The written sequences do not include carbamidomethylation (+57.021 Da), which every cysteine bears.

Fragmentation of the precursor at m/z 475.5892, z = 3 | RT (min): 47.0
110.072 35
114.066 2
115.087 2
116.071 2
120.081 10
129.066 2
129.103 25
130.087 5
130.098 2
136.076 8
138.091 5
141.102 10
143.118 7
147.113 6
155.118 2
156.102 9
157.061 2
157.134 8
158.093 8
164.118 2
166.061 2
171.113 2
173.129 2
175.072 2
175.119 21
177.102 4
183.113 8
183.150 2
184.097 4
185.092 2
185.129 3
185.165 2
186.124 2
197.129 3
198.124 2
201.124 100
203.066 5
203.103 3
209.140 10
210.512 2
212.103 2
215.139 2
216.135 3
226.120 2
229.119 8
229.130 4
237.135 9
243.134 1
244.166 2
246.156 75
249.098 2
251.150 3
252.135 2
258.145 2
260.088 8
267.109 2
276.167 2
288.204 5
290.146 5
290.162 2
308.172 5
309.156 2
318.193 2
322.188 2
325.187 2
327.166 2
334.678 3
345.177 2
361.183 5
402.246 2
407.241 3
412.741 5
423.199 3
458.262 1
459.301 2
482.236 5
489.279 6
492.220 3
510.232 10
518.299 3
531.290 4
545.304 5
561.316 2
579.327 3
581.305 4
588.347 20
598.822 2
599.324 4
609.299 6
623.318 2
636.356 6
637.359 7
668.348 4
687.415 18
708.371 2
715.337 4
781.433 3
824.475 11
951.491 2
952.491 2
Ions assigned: 201.124 is a2+, 246.156 is y2+, 110.072 is immonium H, 175.119 is y1+, 588.347 is y5+, 687.415 is y6+, 824.475 is y7+, 209.140 is int(HV-CO), 237.135 is int(HV), 158.093 is y1-NH3+, 260.088 is int(SDG), 229.119 is b2+, 143.118 is int(GI-CO), 489.279 is y4+, 308.172 is int(GIH), 412.741 is y7++, 203.066 is int(SD), 361.183 is y3+, 581.305 is b11-H2O++, 229.130 is y2-NH3+, 251.150 is int(IH), 423.199 is int(DGIH), 407.241 is int(GIHV), 175.072 is int(SD-CO), 598.822 is y11++, 171.113 is int(GI)
Peptide candidates: {"DLSDGIHVVKDAR": "very strong"}
Modified residues: none | Molecular formula: C60H101N19O21 | Mass error: +2.7 ppm | Intensity explained: 59% | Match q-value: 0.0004 | Protein match: Cytoskeleton-associated protein 4 (Ckap4, Q8BMK4) | Location: 193-205 | Species: Mus musculus | Measured neutral mass: 1423.746 Da | Residues whose order the peaks leave open: D1-L2, S3-I6

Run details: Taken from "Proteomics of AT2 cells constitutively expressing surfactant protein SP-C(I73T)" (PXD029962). Organism: Mus musculus. The sample: strain: C57BL/6J; material: isolated lung alveolar type 2 cells; genotype: wild type (WT/CreERT). The proteins were cleaved with trypsin. The instrument was Q Exactive HF, and the fragmentation method was HCD.